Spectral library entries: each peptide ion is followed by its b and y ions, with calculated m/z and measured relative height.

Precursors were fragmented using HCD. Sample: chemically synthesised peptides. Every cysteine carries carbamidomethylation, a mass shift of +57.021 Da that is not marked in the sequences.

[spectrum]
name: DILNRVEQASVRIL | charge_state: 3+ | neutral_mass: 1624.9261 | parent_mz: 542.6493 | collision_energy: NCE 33
[699.415,100%] y12 2+
[642.873,32%] y11 2+
[229.118,16%] b2
[587.388,11%] y5
[658.425,9%] y6
[612.346,6%] b5
[585.851,4%] y10 2+
[786.483,4%] y7
[500.355,3%] y4
[840.457,3%] b7
[342.202,2%] b3
[401.287,2%] y3
[915.526,2%] y8
[132.102,1%] y1
[245.186,1%] y2
[711.415,1%] b6

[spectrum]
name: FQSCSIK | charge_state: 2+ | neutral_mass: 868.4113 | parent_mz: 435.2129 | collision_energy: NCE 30
[594.292,100%] y5
[722.350,24%] y6
[276.134,18%] b2
[147.113,14%] y1
[347.229,12%] y3
[507.260,9%] y4
[260.197,8%] y2
[361.679,2%] y6 2+
[363.166,2%] b3

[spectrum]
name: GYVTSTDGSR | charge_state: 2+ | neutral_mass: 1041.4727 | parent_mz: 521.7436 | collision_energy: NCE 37
[723.327,100%] y7
[319.172,62%] y3
[221.092,56%] b2
[622.279,49%] y6
[822.395,30%] y8
[535.247,17%] y5
[434.199,9%] y4
[175.119,8%] y1
[320.160,8%] b3
[421.208,3%] b4
[262.151,1%] y2

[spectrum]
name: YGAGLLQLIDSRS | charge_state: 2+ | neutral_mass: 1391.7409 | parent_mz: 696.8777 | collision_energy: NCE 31
[931.521,100%] y8
[818.437,90%] y7
[690.378,64%] y6
[349.183,60%] y3
[464.210,41%] y4
[577.294,41%] y5
[221.092,37%] b2
[1101.626,25%] y10
[462.235,22%] b5
[1044.605,18%] y9
[292.129,17%] b3
[703.377,14%] b7
[575.319,12%] b6
[1172.663,8%] y11
[1229.685,7%] y12
[644.356,6%] b12 2+
[816.461,6%] b8
[262.151,4%] y2
[466.264,3%] y8 2+

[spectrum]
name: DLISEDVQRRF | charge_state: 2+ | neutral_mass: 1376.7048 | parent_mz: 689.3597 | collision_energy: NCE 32
[631.846,100%] y10 2+
[353.211,62%] y5 2+
[229.118,39%] b2
[410.725,18%] y6 2+
[606.820,16%] b10 2+
[575.304,12%] y9 2+
[342.202,11%] b3
[518.762,9%] y8 2+
[705.415,9%] y5
[322.187,7%] y2
[1036.517,5%] y8
[166.086,4%] y1
[475.246,4%] y7 2+
[820.442,4%] y6
[1056.532,4%] b9
[429.234,2%] b4
[673.304,2%] b6

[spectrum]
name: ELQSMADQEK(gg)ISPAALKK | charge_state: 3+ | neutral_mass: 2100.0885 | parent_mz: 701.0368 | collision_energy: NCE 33
[714.451,100%] y7
[627.419,68%] y6
[827.535,56%] y8
[865.959,40%] y15 2+
[275.208,33%] y2
[756.923,28%] y13 2+
[1069.673,24%] y9
[822.443,19%] y14 2+
[388.292,16%] y3
[721.404,16%] y12 2+
[147.113,15%] y1
[243.134,15%] b2
[1198.715,15%] y10
[459.329,12%] y4
[357.729,9%] y7 2+
[530.366,7%] y5
[535.340,7%] y9 2+
[929.988,7%] y16 2+
[371.193,6%] b3
[599.861,6%] y10 2+
[663.891,6%] y11 2+
[314.213,5%] y6 2+
[1441.801,5%] y12
[1512.838,4%] y13
[458.225,3%] b4
[1326.774,3%] y11

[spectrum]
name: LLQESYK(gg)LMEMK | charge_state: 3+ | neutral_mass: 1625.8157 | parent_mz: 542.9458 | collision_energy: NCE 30
[651.320,100%] y5
[278.153,73%] y2
[538.236,73%] y4
[227.175,49%] b2
[147.113,39%] y1
[407.196,35%] y3
[893.458,35%] y6
[757.373,29%] y11 2+
[1143.554,29%] y8
[700.831,25%] y10 2+
[1272.596,20%] y9
[447.233,16%] y6 2+
[528.764,16%] y7 2+
[572.280,16%] y8 2+
[355.234,11%] b3
[1056.522,10%] y7
[571.309,8%] b5
[484.277,6%] b4
[636.802,6%] y9 2+
[734.372,6%] b6
[976.510,5%] b7
[488.759,4%] b7 2+
[326.164,2%] y5 2+
[740.862,2%] b11 2+